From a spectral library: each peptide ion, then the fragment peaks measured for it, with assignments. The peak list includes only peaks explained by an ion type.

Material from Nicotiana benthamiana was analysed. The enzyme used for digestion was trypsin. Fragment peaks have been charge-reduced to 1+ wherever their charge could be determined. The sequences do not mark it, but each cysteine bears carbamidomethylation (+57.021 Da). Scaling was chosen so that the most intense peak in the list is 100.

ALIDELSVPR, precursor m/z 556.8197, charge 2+
157.133 48 a2
173.128 10 int. LS-CO
175.119 8 y1
185.128 38 b2
199.180 12 int. LI-CO
201.123 7 int. LS
227.175 6 int. LI
229.118 10 int. ID
255.145 6 y2-NH3
272.172 19 y2
358.161 9 int. IDE
371.240 6 y3
458.272 34 y4
571.356 26 y5
700.399 31 y6
797.410 5 y7-H2O
815.424 100 y7
928.509 62 y8
Est. probability: 99%

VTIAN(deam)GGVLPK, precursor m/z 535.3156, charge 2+
129.102 51 y1-H2O
147.113 35 y1
173.128 41 a2
201.123 45 b2
244.165 48 y2
296.197 24 b3-H2O
570.361 18 y6
685.387 39 y7
756.424 100 y8
869.509 65 y9
Est. probability: 99%

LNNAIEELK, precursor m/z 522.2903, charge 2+
102.055 9 imm(E)
129.102 20 y1-H2O
130.086 9 y1-NH3
147.113 22 y1
200.139 7 a2
211.108 16 b2-NH3
228.134 29 b2
260.197 18 y2
389.239 8 y3
518.282 31 y4
631.366 31 y5
702.403 26 y6
799.423 16 y7-NH3
816.444 100 y7
913.461 17 y8-NH3
930.489 41 y8
Est. probability: 99%

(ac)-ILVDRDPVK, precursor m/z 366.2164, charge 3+
128.107 100 a1
129.102 22 y1-H2O
130.086 23 y1-NH3
147.113 37 y1
169.133 7 int. PV-CO
197.128 6 int. PV
241.191 17 a2
246.182 5 y2
269.186 4 b2
343.234 30 y3
486.230 27 int. VDRD
614.362 5 y5
729.390 7 y6
754.409 23 b6
828.457 35 y7
941.541 24 y8
Est. probability: 85%